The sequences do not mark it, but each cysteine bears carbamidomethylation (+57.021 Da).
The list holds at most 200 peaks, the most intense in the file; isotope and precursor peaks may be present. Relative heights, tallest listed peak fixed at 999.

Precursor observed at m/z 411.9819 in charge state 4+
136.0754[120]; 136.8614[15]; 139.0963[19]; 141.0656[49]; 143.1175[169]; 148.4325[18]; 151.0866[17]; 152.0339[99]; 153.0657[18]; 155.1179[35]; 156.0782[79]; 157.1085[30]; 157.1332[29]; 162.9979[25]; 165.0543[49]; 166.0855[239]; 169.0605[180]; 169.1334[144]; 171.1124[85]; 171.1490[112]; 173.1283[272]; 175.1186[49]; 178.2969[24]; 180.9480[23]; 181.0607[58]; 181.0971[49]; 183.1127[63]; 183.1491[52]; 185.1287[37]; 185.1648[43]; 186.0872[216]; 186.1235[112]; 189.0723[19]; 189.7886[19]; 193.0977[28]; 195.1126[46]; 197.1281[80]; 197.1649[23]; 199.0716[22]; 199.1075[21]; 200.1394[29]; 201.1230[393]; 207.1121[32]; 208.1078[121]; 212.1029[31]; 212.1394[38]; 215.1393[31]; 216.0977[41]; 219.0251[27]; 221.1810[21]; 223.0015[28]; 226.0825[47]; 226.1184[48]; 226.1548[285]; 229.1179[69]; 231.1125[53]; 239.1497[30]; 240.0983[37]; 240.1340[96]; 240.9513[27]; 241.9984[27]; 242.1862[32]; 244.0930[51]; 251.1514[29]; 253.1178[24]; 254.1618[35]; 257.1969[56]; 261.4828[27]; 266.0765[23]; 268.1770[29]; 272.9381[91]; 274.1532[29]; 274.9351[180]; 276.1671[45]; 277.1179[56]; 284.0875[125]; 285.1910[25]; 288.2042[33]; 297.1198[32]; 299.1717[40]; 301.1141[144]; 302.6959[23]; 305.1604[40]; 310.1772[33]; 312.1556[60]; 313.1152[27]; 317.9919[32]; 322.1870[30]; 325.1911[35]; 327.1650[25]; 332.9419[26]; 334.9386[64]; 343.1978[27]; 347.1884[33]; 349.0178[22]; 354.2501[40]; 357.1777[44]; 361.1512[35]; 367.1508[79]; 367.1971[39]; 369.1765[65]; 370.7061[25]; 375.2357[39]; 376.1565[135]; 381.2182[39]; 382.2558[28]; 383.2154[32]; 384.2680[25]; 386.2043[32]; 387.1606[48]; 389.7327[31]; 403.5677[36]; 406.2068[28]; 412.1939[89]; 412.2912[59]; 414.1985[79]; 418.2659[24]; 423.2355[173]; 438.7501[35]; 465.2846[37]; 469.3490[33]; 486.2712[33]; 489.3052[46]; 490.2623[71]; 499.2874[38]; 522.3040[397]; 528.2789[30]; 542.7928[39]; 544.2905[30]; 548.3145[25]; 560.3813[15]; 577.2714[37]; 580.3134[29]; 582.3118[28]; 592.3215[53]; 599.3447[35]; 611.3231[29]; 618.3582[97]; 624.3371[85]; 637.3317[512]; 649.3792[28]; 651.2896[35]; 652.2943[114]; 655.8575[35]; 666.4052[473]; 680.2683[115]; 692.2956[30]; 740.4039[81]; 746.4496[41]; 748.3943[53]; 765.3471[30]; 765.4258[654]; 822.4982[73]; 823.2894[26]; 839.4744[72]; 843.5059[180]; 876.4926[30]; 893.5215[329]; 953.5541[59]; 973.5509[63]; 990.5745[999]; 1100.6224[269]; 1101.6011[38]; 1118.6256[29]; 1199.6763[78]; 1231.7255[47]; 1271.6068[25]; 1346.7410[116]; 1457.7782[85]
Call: IGQDIQPKKDVTRF (high)
Mods: none
Calculated mass: 1643.8995 Da
Matched intensity: 49%
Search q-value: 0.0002
Observed mass: 1643.898 Da
Specificity: one end was not made by the enzyme
Stretches of unproven order: I1-G2
Interpreted peaks: y(1) 166.0855, y(2) 322.1870, y(3) 423.2355, y(4) 522.3040, y(5) 637.3317, y(6) 765.4258, y(6)(2+) 383.2154, y(7) 893.5215, y(8) 990.5745, y(9) 1118.6256, y(10) 1231.7255, y(11) 1346.7410, b(2) 171.1124, b(3) 299.1717, b(4) 414.1985, y(2)-NH3 305.1604, y(3)-NH3 406.2068, y(6)-NH3 748.3943, y(7)-NH3 876.4926, y(7)-NH3(2+) 438.7501, y(8)-NH3 973.5509, y(9)-H2O 1100.6224, y(9)-NH3 1101.6011, y(12)-NH3 1457.7782, a(2) 143.1175, a(4) 386.2043, internal-VT-CO 173.1283, internal-VT-H2O 183.1127, internal-GQ 186.0872, internal-VT 201.1230, internal-QD-CO 216.0977, internal-QP 226.1184, internal-PK 226.1548, internal-DI 229.1179, internal-QD 244.0930, internal-KK 257.1969, internal-GQD 301.1141, internal-KDV 343.1978, internal-PKK 354.2501, internal-QDI 357.1777

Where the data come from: Species: Caenorhabditis elegans. Experimental condition: strain: syp-4::ha(ie29); gfp::cosa-1(meIs8); genotype: HA-tagged SYP-4, GFP-tagged COSA-1; material: meiotic nuclei from germline; time: young adult (48 hours after L1); medium: peptone-enriched nematode growth medium with E. coli OP50; treatment: bait: anti-HA antibody (SYP-4::HA); extract: anti-HA immunoprecipitation, in-gel digestion. Cleaved with chymotrypsin.